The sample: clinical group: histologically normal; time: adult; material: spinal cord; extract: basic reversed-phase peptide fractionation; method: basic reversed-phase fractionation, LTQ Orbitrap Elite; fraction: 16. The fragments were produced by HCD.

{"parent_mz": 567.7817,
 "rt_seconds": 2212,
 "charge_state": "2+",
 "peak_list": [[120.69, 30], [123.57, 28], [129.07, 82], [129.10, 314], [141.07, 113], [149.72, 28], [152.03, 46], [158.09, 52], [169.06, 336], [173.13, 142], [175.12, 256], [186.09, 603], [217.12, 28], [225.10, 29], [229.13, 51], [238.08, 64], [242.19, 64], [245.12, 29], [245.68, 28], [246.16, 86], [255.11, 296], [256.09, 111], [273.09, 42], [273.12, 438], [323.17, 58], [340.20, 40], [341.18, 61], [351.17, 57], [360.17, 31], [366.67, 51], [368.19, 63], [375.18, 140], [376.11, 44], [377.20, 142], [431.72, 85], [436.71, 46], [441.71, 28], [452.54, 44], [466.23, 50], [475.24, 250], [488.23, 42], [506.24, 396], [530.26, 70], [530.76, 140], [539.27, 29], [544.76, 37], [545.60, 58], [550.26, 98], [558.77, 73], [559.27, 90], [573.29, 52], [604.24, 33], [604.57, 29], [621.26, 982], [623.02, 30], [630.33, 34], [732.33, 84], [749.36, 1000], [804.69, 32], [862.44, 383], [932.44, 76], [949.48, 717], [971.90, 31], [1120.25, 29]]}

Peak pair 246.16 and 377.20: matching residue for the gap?
Taking the difference yields 131.04, in agreement with methionine (M), residue mass 131.04.

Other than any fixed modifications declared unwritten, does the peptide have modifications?
No, none.

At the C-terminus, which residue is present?
That is arginine (R).

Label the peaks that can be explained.
175.12 (y1), 246.16 (y2), 377.20 (y3), 506.24 (y4), 621.26 (y5), 749.36 (y6), 375.18 (y6++), 862.44 (y7), 431.72 (y7++), 949.48 (y8), 475.24 (y8++), 539.27 (y9++), 186.09 (b2), 273.12 (b3), 229.13 (y2-NH3), 360.17 (y3-NH3), 488.23 (y4-H2O), 604.24 (y5-NH3), 732.33 (y6-NH3), 366.67 (y6-NH3++), 932.44 (y8-NH3), 466.23 (y8-H2O++), 530.26 (y9-H2O++), 530.76 (y9-NH3++), 169.06 (b2-NH3), 255.11 (b3-H2O), 256.09 (b3-NH3), 368.19 (b4-H2O), 158.09 (a2), 245.12 (a3), 558.77 (p-H2O++), 559.27 (p-NH3++), 242.19 (internal-LK), 376.11 (internal-DEM)

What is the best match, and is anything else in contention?
GQSLKDEMAR
Est. probability: 99%

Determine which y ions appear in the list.
y1, y2, y3, y4, y5, y6, y7, y8 and y9.

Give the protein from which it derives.
Glial fibrillary acidic protein (GFAP, P14136), residues 335 to 344.

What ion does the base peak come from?
At m/z 749.36 the ion is y6, which denotes the last 6 residues (KDEMAR), charge 1+.

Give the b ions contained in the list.
b2 and b3.